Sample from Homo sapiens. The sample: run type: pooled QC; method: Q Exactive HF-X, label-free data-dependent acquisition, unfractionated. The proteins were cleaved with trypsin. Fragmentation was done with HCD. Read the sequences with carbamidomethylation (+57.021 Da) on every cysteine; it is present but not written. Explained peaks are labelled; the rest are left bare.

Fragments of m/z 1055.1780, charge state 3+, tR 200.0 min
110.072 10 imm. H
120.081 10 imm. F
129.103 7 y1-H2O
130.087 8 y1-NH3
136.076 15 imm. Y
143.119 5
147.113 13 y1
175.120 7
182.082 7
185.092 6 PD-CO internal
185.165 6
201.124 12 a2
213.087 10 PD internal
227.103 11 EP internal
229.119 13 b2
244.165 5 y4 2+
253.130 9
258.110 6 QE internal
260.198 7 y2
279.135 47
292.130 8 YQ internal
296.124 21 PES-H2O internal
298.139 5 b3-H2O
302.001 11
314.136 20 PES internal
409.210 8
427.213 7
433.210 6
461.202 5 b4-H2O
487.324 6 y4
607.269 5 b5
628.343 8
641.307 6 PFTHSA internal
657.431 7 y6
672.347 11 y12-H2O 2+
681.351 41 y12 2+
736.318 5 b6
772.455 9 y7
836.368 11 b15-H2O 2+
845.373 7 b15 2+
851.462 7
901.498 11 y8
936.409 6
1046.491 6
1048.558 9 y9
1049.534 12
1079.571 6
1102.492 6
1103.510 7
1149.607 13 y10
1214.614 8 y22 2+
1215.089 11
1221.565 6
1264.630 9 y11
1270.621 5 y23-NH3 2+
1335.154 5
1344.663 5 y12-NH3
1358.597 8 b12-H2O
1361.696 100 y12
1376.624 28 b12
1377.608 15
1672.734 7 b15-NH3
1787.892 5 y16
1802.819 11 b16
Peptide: IDSYQEPFTHSAPESIPDTFEDAVNILK
Reliability: near certain, 99%
Close rivals: nothing close
Elemental formula: C142H211N33O49
Calculated mass: 3162.5033 Da
Cleavages seen: 15 of 27
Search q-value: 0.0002
From protein: NAD-dependent malic enzyme, mitochondrial (ME2, P23368)
Position in protein: 358-385
Measured neutral mass: 3162.512 Da
Stretches of unproven order: I1-D2, S3-Q5, P7-A12, P13-S15, A23-V24, N25-I26